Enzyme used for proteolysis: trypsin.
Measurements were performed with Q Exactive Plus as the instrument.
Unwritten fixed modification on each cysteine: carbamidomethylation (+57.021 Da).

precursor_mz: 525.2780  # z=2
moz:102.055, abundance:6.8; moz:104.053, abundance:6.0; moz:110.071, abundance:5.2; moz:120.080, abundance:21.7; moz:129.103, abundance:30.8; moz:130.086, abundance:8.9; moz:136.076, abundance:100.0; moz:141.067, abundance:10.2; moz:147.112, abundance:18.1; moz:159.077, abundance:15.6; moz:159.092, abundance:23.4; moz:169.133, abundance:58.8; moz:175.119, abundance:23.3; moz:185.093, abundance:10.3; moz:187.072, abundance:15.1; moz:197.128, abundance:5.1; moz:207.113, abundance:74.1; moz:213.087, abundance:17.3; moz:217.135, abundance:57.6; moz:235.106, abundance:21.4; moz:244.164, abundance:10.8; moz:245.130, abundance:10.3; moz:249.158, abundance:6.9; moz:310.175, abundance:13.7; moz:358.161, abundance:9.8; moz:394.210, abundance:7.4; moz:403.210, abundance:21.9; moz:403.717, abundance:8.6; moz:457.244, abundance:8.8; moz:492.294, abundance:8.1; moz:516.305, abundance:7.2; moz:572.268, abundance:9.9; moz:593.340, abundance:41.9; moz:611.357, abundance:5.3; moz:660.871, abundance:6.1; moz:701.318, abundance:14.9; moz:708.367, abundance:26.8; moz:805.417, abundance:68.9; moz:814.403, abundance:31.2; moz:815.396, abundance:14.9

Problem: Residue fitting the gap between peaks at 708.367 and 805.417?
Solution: Delta = 97.050; match: proline (P) (residue mass 97.053).

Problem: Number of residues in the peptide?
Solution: Peptide length = 9 residues.

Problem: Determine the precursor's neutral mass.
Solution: The value is 1048.541 Da, the product of (m/z − 1.00728) and 2.

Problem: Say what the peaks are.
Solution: 175.12 y1 +R | 492.29 y4 +GFI | 593.34 y5 +T | 708.37 y6 +D | 805.42 y7 +P | 403.21 y7²⁺ | 245.13 b2 +IM | 394.21 y7-H2O²⁺ | 217.14 a2 | 104.05 imm. M | 120.08 imm. F

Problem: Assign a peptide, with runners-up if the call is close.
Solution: IMPDTGFIR
Reliability: very high

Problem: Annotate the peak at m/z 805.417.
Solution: The annotation at m/z 805.417 is y7, which stands for the last 7 residues (PDTGFIR), charge 1+.

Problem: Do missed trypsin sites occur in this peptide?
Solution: Zero missed sites.

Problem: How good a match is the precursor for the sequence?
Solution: The expected m/z is 525.2761, making the error +3.7 ppm.